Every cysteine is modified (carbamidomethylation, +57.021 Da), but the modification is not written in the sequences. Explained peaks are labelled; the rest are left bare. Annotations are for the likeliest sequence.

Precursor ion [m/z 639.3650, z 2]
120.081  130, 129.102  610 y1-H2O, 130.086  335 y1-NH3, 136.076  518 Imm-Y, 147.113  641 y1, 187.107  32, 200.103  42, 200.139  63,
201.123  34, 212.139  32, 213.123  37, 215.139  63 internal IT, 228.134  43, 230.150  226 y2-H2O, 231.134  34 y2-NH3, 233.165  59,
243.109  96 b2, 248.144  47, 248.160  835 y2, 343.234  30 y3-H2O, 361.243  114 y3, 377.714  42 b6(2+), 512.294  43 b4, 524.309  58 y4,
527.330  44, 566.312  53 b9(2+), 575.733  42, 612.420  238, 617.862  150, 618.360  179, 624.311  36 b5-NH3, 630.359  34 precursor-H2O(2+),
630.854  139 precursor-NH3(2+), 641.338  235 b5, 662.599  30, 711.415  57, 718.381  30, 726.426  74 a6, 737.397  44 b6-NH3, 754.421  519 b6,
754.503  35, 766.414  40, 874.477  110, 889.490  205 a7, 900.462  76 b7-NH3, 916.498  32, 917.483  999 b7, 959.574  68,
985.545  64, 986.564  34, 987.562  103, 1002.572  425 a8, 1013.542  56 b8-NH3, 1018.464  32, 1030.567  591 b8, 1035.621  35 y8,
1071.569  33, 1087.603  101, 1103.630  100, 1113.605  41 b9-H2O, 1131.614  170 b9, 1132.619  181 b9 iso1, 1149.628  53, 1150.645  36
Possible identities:
* [+43.0058]-AQLRELYITK, 85%
* another sequence or form, 15%
Molecular formula: C57H96N16O17
Calculated monoisotopic mass: 1276.7139 Da
Precursor error: +1.2 ppm
Intensity explained: 78%
Protein: 40S ribosomal protein S7 (LOC113494209, A0A7E5VIY2)
Location: 35-44
Organism: Trichoplusia ni
Neutral mass: 1276.715 Da

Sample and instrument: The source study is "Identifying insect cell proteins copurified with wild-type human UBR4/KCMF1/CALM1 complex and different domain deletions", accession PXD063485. Source organism: Trichoplusia ni. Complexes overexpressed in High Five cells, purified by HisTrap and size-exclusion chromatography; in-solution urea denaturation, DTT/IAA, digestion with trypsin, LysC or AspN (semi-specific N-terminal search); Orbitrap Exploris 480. Recorded for this sample: strain: High Five cells; material: purified recombinant human UBR4/KCMF1/CALM1 complex with copurified insect proteins; extract: HisTrap affinity and size-exclusion purification. The proteins were cleaved with trypsin. The instrument in this experiment was Orbitrap Exploris 480; ions were fragmented by HCD.